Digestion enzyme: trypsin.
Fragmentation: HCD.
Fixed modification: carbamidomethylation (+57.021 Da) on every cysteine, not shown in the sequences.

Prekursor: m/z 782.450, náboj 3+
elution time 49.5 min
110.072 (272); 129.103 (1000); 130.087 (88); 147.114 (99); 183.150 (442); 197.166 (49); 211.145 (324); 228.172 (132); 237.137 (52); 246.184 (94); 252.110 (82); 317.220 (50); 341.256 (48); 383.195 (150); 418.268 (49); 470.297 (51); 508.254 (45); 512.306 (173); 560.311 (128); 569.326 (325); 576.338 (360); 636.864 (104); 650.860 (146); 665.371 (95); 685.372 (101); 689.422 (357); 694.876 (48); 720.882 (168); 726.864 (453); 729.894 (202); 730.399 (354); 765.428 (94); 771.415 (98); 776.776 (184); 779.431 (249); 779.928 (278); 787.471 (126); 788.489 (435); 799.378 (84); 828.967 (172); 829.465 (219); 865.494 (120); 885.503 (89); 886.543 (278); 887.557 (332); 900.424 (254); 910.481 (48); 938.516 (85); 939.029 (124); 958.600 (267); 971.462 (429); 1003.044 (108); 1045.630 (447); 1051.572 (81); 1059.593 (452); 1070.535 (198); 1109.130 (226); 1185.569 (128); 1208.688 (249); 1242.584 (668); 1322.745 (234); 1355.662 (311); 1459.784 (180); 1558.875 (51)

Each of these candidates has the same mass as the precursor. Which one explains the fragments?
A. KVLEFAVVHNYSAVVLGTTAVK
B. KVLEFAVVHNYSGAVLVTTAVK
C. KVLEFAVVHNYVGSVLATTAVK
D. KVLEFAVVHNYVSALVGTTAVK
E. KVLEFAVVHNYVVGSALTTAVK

Candidate A. Matched fragment ions of the b and y series: 33 for A, 25 for B, 24 for C, 28 for D and 24 for E.

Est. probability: 99%
Ions assigned: y1-H2O+ = 129.10 | y20++ = 1059.59 | y11+ = 1045.63 | y8+ = 788.49 | y6+ = 576.34 | y7+ = 689.42 | y14++ = 730.40 | y9+ = 887.56 | b10++ = 569.33 | b2-NH3+ = 211.15 | b8+ = 886.54 | y15++ = 779.93 | Imm-H = 110.07 | y10+ = 958.60 | b14++ = 779.43 | y12+ = 1208.69 | y13+ = 1322.75 | y21++ = 1109.13 | y16++ = 829.47 | b13++ = 729.89 | precursor-NH3+++ = 776.78 | y14+ = 1459.78 | b9++ = 512.31 | b15++ = 828.97 | b13-H2O++ = 720.88 | b11++ = 650.86 | b2+ = 228.17 | b10-H2O++ = 560.31 | b7+ = 787.47 | y19++ = 1003.04 | b12-H2O++ = 685.37 | y1+ = 147.11 | y15-NH3++ = 771.42 | y2+ = 246.18 | b16++ = 885.50 | y1-NH3+ = 130.09 | y18++ = 938.52 | int HN = 252.11 | int VH = 237.14 | b4+ = 470.30 | y15+ = 1558.88 | y3+ = 317.22 | y4+ = 418.27 | b3+ = 341.26